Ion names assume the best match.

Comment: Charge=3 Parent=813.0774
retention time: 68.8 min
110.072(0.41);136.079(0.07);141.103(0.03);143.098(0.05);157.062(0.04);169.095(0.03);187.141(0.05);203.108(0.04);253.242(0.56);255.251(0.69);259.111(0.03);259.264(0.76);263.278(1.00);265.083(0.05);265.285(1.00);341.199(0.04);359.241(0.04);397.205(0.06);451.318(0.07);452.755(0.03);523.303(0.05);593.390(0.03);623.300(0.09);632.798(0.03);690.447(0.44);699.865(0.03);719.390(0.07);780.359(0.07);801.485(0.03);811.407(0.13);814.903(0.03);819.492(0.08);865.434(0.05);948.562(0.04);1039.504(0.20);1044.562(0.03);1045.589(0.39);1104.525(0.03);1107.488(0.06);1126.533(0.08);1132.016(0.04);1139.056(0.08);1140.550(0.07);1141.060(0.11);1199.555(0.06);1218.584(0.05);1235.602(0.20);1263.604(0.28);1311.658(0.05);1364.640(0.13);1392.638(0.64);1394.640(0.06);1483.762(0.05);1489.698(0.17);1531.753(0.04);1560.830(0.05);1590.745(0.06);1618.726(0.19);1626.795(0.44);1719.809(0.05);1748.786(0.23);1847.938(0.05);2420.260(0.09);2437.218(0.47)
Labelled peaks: 110.072 (Imm-H); 451.318 (y1); 523.303 (y7 2+); 593.390 (y3); 623.300 (b9-H2O 2+); 690.447 (y4); 699.865 (y10 2+); 801.485 (y5-H2O); 811.407 (b5); 819.492 (y5); 1039.504 (b7); 1045.589 (y7); 1126.533 (b8); 1235.602 (a9); 1263.604 (b9); 1364.640 (a10); 1392.638 (b10); 1489.698 (b11); 1590.745 (a12); 1618.726 (b12); 2437.218 (precursor)
Call: (tmtpro)-SC(cam)ASTLDSHEPEEPAAK(tmtpro) (prob. 0.99)
Formula: C90[13C]14H167N23[15N]4O37S | Matched intensity: 39% | Backbone bonds with an ion: 10 of 16 | Source protein: tRNA (adenine(58)-N(1))-methyltransferase non-catalytic subunit TRM6 (Trmt6, G3GSC9) | Protein's organism: Cricetulus griseus | Precursor neutral mass: 2436.210 Da

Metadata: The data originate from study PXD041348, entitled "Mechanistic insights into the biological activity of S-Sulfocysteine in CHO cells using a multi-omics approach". Organism of origin: Cricetulus griseus. The sample: run type: fraction series; strain: CHO-K1 GS; material: cells; extract: tryptic peptides, high pH reversed-phase fraction; fraction: fraction 1. Protease: trypsin. Data were collected on timsTOF Pro.